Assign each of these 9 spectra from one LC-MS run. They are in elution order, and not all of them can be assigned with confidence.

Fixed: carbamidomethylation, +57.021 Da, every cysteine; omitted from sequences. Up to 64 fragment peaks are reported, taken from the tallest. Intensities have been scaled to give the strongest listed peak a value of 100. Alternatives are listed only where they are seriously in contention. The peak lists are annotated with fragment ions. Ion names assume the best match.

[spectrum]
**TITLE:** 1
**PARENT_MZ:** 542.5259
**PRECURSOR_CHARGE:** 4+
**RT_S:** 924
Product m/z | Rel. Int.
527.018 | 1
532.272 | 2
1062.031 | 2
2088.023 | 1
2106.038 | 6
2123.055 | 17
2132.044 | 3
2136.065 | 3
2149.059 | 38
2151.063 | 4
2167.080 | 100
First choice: none found

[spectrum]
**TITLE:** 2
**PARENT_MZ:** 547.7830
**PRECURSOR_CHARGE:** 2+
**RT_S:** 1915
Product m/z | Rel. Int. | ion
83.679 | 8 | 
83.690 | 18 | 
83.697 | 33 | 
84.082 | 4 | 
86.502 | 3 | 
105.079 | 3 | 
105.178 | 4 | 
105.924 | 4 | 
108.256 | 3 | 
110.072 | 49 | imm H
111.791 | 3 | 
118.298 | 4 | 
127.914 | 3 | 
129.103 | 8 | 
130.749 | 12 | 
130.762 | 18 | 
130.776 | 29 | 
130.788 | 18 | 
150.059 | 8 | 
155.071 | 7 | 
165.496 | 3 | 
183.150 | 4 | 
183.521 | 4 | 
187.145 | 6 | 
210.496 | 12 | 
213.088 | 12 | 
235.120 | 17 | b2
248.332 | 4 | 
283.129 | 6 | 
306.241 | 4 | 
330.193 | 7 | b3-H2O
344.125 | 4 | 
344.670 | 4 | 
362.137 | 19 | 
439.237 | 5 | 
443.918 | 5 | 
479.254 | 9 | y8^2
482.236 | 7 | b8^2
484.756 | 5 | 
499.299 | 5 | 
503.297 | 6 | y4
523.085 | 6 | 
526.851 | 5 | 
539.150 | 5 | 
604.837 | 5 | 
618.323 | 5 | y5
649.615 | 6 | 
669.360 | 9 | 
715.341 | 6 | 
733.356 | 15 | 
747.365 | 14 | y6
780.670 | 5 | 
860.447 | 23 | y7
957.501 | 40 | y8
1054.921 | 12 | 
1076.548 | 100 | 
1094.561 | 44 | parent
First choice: HPLEDRNTI - 0.99
Cleavages seen: 6 of 8 | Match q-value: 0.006 | Residues whose order the peaks leave open: R6-T8

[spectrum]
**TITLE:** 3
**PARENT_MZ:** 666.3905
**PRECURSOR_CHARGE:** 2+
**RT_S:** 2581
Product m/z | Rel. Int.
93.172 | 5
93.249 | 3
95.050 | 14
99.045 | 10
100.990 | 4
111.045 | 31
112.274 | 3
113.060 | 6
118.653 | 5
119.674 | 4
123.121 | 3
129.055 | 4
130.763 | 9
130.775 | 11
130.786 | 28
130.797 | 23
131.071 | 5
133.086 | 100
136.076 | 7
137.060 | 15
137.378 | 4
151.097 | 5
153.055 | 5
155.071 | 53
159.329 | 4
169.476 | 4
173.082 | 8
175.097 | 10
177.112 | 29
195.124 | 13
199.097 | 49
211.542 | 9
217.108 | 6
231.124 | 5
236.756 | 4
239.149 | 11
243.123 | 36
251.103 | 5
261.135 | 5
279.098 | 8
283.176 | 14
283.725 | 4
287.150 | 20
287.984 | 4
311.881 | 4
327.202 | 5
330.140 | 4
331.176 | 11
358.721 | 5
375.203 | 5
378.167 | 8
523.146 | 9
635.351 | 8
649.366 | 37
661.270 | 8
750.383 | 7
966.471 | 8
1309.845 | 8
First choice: unidentified

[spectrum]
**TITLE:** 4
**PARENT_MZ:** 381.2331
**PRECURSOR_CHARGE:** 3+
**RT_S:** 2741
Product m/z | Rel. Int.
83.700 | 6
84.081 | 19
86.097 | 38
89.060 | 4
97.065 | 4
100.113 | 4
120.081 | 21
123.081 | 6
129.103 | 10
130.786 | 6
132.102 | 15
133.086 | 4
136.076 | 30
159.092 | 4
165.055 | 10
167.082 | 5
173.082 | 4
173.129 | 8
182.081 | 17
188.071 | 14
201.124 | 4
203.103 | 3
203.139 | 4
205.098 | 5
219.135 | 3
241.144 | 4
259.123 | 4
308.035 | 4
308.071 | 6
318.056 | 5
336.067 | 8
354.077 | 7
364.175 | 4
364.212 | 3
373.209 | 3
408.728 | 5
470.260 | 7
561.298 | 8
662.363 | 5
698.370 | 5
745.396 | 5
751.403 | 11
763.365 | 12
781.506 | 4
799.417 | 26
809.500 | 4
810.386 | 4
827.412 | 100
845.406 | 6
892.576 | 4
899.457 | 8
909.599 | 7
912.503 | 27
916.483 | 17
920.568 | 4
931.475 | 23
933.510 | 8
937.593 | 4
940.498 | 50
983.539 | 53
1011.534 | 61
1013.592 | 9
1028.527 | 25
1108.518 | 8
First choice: unknown

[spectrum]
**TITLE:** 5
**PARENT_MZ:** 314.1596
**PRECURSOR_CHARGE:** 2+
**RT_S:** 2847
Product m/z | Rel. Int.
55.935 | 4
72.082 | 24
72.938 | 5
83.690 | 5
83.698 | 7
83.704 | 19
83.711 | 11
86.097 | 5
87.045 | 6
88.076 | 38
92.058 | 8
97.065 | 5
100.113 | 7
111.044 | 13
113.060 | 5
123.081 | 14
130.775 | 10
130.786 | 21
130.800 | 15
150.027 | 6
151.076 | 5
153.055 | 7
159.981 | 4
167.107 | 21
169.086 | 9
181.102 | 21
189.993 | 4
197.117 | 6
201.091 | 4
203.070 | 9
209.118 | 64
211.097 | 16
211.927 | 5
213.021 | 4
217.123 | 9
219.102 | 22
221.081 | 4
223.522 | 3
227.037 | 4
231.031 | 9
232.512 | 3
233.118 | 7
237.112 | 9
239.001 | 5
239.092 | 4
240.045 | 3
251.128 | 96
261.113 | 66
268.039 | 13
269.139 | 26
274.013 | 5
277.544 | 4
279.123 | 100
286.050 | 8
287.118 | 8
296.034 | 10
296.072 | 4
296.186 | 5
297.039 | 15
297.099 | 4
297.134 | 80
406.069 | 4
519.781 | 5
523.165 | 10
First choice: no peptide assigned

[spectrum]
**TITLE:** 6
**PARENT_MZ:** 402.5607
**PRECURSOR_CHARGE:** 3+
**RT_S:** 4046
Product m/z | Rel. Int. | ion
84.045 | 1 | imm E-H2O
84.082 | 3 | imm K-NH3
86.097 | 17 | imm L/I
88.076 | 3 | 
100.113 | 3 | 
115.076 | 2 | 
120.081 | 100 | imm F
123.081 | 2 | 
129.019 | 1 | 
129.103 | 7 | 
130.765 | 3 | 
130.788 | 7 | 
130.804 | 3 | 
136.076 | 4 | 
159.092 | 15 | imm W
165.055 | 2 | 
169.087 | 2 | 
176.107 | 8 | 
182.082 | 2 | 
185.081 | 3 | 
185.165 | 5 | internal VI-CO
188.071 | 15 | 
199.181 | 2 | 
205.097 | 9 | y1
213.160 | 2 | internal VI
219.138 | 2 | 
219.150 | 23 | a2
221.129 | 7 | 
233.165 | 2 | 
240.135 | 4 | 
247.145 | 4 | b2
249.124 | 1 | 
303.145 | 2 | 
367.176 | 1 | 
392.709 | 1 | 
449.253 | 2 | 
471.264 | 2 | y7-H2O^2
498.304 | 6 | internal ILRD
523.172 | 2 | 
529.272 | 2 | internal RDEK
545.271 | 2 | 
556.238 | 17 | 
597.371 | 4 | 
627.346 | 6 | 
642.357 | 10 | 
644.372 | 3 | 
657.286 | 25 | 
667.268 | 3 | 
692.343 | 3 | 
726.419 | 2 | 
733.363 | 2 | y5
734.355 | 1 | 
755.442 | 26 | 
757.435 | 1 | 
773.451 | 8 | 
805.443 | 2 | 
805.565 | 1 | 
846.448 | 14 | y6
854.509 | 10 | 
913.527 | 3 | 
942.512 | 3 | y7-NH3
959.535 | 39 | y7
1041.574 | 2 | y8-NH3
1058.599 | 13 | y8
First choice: FVILRDEKW - 0.95
Cleavages seen: 5 of 8 | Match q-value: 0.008 | Residues whose order the peaks leave open: R5-K8

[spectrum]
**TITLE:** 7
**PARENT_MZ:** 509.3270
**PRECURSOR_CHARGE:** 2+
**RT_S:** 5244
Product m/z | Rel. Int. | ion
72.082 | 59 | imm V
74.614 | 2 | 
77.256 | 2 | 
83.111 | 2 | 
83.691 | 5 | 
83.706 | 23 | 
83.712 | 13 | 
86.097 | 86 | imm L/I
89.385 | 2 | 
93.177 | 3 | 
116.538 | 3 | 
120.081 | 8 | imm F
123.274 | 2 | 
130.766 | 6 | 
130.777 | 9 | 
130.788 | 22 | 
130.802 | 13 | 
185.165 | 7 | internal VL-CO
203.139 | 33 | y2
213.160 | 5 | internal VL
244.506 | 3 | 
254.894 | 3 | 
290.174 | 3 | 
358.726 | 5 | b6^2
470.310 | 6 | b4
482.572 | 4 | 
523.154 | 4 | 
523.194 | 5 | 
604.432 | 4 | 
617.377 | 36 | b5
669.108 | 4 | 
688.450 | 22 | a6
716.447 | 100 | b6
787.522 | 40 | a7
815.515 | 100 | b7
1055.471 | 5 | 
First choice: RLLSFVVLA - 0.80

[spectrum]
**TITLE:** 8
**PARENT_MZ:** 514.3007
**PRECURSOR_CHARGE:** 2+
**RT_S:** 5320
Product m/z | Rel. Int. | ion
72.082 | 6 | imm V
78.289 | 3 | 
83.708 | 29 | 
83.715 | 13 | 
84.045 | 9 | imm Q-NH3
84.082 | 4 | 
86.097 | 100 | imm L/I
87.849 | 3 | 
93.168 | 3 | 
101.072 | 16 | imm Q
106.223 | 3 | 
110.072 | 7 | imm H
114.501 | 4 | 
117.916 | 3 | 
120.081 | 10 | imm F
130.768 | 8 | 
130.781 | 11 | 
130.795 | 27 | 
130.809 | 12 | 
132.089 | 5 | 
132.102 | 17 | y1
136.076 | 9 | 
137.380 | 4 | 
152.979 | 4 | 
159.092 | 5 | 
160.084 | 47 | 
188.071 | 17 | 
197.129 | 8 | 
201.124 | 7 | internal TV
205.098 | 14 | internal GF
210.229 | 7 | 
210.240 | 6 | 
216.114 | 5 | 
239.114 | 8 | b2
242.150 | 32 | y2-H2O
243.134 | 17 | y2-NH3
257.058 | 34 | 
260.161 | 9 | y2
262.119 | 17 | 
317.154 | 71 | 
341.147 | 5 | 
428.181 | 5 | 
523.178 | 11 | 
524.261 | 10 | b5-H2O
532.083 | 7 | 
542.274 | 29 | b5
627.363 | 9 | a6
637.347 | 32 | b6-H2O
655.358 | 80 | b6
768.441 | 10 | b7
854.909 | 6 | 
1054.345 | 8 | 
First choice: HTVGFILQL - 0.90
Cleavages seen: 5 of 8 | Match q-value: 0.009 | Residues whose order the peaks leave open: H1-T2, V3-F5

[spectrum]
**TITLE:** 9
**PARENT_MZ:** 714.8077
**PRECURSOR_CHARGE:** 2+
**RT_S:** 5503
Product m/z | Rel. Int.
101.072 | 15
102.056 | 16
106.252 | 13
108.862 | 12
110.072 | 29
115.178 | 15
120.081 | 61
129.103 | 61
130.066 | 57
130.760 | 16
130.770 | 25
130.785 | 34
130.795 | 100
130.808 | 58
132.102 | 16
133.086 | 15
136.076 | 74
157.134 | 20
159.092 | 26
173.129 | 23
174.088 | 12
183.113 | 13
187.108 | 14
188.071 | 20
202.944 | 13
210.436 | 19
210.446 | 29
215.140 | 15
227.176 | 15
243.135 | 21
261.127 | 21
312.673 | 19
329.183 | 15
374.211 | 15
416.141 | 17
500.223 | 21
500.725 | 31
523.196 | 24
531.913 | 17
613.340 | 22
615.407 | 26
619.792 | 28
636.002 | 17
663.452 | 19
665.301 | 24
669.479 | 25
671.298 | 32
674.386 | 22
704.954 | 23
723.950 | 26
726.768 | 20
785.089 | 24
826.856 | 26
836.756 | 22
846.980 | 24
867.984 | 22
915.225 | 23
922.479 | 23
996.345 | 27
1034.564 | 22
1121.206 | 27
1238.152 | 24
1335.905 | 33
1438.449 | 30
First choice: no confident match

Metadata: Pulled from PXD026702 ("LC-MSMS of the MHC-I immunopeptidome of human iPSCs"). The material is from Homo sapiens. The study profiles MHC class I-presented peptides of human induced pluripotent stem cells to find pluripotency-associated peptides that could serve as shared tumor-specific antigens. Three iPSC lines were analysed either untreated or after interferon gamma treatment to raise MHC-I levels, each in two technical injections. The sample: strain: Fibro-iPSC; material: cells; treatment: interferon gamma; dose: 40 ng/mL; time: 72 hours; extract: MHC class I immunoprecipitation (W6/32). No digest: the peptides were measured without adding a protease. Acquired on Q Exactive HF.